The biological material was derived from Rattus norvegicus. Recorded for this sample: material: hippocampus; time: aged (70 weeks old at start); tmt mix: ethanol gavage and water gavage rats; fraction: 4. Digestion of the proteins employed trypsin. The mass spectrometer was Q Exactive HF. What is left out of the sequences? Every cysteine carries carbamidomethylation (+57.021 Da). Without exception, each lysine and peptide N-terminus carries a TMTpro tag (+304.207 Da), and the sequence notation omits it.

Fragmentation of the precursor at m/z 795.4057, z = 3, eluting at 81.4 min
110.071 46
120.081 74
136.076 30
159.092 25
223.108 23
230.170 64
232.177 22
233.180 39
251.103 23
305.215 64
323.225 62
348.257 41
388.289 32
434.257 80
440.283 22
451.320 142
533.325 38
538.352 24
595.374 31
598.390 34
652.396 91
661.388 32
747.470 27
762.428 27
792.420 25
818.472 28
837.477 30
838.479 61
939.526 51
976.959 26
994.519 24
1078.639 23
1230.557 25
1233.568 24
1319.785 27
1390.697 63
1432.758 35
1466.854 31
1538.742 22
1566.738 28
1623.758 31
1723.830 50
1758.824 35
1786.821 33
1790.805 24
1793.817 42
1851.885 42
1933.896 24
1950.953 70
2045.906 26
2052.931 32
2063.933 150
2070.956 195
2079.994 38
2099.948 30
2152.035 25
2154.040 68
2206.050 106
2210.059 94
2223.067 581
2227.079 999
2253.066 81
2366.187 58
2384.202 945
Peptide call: no peptide assigned
Measured neutral mass: 2383.195 Da